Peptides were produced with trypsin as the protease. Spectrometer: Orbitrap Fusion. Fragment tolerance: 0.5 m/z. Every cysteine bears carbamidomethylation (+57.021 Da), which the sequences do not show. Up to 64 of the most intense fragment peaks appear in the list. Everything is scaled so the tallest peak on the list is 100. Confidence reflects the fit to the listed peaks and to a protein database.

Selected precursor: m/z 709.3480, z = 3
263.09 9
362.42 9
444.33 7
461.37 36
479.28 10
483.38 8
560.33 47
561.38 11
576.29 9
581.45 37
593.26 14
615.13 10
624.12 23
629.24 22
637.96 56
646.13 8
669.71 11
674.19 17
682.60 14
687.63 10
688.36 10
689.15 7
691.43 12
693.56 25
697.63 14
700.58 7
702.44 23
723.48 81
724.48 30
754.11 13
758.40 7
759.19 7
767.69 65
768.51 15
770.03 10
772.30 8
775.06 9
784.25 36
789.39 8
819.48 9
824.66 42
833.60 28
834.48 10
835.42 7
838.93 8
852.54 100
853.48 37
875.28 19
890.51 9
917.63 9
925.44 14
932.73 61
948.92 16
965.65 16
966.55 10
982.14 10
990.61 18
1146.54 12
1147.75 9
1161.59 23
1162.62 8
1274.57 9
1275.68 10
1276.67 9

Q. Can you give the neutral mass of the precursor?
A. The value is 2125.022 Da, the product of (m/z − 1.00728) and 3.

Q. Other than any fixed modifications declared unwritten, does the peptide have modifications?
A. No, nothing to report.

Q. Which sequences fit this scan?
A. FDDTNPVKEDIEYVNSIK
Estimated confidence: 99%

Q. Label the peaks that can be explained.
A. 852.54 is y(7); 723.48 is y(6); 767.69 is y(13)++; 932.73 is y(16)++; 637.96 is b(11)++; 560.33 is y(5); 824.66 is y(14)++; 853.48 is y(7) isotope; 581.45 is b(10)++; 784.25 is b(13)++; 461.37 is y(4); 724.48 is y(6) isotope; 833.60 is b(14)++; 693.56 is b(12)-H2O++; 1161.59 is b(10); 702.44 is b(12)++; 875.28 is y(15)++; 965.65 is y(8); 593.26 is b(5); 669.71 is y(11)++; 561.38 is y(5) isotope; 966.55 is y(8) isotope; 479.28 is b(4); 775.06 is b(13)-H2O++; 576.29 is b(5)-NH3; 263.09 is b(2); 1274.57 is b(11); 362.42 is y(6)++; 917.63 is b(8); 890.51 is b(15)++; 483.38 is y(8)++; 789.39 is b(7); 772.30 is b(7)-NH3; 1162.62 is b(10) isotope; 758.40 is y(13)-H2O++; 444.33 is y(4)-NH3

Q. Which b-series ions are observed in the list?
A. b2, b4, b5, b7, b8, b10, b11, b12, b13, b14 and b15.

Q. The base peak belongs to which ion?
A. mz=852.54; ion=y(7); description=the last 7 residues (EYVNSIK), charge 1+

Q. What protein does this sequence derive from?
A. Glutamine--tRNA ligase (PTZ04_07340, A0ABT5UMG4), residues 66 to 83; the same sequence is also encoded elsewhere (other genes: 2).

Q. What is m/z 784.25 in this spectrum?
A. The identity of the m/z 784.25 peak is b(13)++: the first 13 residues (FDDTNPVKEDIEY), charge 2+.